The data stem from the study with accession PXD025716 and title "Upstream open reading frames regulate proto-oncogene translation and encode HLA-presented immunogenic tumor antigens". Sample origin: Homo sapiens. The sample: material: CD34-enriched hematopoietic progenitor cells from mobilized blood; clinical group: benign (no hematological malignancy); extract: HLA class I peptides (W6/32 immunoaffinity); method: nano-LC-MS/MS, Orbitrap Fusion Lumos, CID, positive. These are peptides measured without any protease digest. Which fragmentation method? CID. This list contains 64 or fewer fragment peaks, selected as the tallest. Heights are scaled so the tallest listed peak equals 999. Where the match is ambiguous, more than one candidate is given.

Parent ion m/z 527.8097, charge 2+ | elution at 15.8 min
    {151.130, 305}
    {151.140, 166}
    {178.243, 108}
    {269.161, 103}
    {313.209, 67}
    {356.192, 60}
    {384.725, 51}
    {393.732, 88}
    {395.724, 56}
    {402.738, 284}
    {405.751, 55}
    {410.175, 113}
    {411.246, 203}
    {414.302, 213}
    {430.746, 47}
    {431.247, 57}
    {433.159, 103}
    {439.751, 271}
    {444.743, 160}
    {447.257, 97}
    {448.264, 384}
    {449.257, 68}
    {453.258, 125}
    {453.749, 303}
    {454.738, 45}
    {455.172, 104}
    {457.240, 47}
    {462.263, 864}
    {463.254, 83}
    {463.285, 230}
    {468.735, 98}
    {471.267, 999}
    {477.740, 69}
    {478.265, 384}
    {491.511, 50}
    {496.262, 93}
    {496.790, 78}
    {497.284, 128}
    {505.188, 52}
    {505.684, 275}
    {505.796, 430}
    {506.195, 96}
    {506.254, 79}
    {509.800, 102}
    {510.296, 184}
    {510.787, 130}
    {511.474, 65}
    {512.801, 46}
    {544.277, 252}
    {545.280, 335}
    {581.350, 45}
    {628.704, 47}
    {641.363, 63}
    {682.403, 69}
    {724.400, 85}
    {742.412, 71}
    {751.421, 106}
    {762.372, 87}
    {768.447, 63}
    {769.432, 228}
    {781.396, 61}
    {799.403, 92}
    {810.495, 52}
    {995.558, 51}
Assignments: y2 +HL at 269.161, y3 +S at 356.192, y4 +T at 457.240, y6 +AL at 641.363, y7 +T at 742.412, b2 +RR at 313.209, b7++ at 393.732, b8++ +H at 462.263, y7-H2O at 724.400, b5-NH3 at 581.350, b6-NH3 at 682.403, b7-H2O at 768.447, b7-NH3 at 769.432, b7-H2O++ at 384.725, b8-H2O++ at 453.258, b8-NH3++ at 453.749
Interpretation: RRTALTSHL
Match probability: 99%
Other candidates: none
PTMs: none; Monoisotopic mass: 1053.6043 Da; Error: +0.5 ppm; Bond coverage: 6 of 8; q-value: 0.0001; From protein: Zinc finger protein 747 (ZNF747, Q9BV97); Protein positions: 248-256; Observed mass: 1053.605 Da